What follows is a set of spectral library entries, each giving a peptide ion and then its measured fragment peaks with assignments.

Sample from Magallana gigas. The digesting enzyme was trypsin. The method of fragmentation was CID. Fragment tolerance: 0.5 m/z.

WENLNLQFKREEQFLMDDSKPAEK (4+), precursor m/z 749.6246
[316.2, 673] (b2)
[330.3, 623]
[388.1, 683]
[444.3, 1566] (y4)
[445.2, 498]
[567.8, 630]
[604.7, 543]
[622.2, 346]
[650.5, 407]
[659.7, 415]
[661.6, 476]
[671.1, 1161]
[674.5, 588]
[688.6, 421]
[692.6, 595]
[693.3, 434]
[699.5, 458]
[700.9, 798]
[704.9, 533]
[706.8, 426]
[707.8, 427]
[708.4, 619]
[713.3, 443]
[714.2, 695]
[715.4, 429]
[723.5, 341]
[726.3, 433]
[727.5, 606]
[728.8, 747]
[729.8, 851] (b11++)
[730.6, 482]
[731.4, 1000]
[732.5, 1425]
[733.8, 427]
[734.8, 626]
[735.7, 455]
[736.9, 1179]
[737.9, 555]
[738.7, 782]
[739.8, 1178]
[740.8, 1661]
[741.7, 2979] (b17+++)
[766.3, 396]
[774.3, 637] (y7)
[818.8, 1298] (y20+++)
[819.7, 416]
[833.1, 347]
[835.5, 347]
[840.3, 362]
[846.7, 412]
[850.1, 951]
[851.7, 583]
[856.5, 1436]
[857.3, 440]
[883.0, 731]
[888.6, 1882]
[889.3, 1667] (y8)
[890.3, 550] (y8 13C)
[893.5, 367]
[894.6, 10000] (y22+++)
[895.3, 2705]
[898.2, 379]
[899.3, 446]
[902.3, 378]
[910.5, 365]
[914.9, 513]
[922.0, 491]
[923.5, 750]
[924.4, 1011]
[926.2, 359]
[931.7, 1199]
[932.4, 982] (b14++)
[933.6, 756]
[937.5, 2917] (y23+++)
[939.2, 734]
[940.8, 596]
[941.5, 1027]
[944.9, 760]
[950.3, 1685]
[951.2, 909]
[954.6, 351]
[979.8, 605]
[980.9, 1055]
[988.4, 984] (b15++)
[989.4, 586]
[1020.6, 801] (y9)
[1021.6, 325] (y9 13C)
[1045.5, 403] (b8)
[1046.4, 480]
[1103.1, 615]
[1104.1, 361]
[1111.8, 518]
[1120.0, 382]
[1151.7, 432]
[1161.1, 1070]
[1161.9, 552]
[1169.3, 1595] (b18++)
[1170.2, 1001]
[1212.6, 536]
[1277.6, 366]
Match confidence: 0.99

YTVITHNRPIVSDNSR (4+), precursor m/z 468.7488
[136.1, 270]
[142.2, 553]
[147.2, 128]
[152.2, 160]
[187.1, 872]
[192.1, 800]
[215.1, 1775]
[216.1, 208]
[237.1, 587] (a2)
[265.1, 510] (b2)
[283.2, 101]
[289.9, 121]
[328.2, 179]
[361.4, 445]
[376.3, 415] (y3)
[411.8, 204]
[426.4, 217]
[428.7, 104]
[432.6, 859] (y11+++ or b11+++)
[444.7, 131]
[446.1, 172]
[447.9, 295]
[450.5, 574]
[451.4, 142]
[453.5, 204]
[455.7, 503]
[456.5, 131]
[457.6, 552]
[459.3, 4255] (b4-H2O)
[460.1, 3433]
[461.1, 191]
[475.4, 112]
[491.4, 204] (y4)
[493.7, 107]
[499.8, 100]
[503.9, 1434] (y13+++)
[516.0, 154]
[531.0, 615]
[536.9, 10000] (y14+++)
[537.7, 474]
[555.9, 163]
[559.5, 135]
[564.7, 442]
[567.2, 175]
[570.6, 4600] (y15+++ or y10-H2O++)
[571.3, 267]
[573.9, 4363]
[574.5, 213]
[578.4, 634]
[579.4, 498]
[580.1, 235]
[590.3, 1095]
[591.4, 294]
[598.6, 307] (b10++)
[601.4, 136]
[602.1, 113]
[616.9, 127]
[637.4, 170]
[639.6, 120]
[648.2, 673]
[698.7, 548]
[721.4, 8618]
[722.4, 2769]
[723.6, 132]
[737.5, 105]
[754.4, 109]
[755.2, 229] (y13++)
[772.3, 145]
[822.4, 1561]
[823.5, 476]
[832.5, 150]
[833.5, 110]
Match confidence: 0.99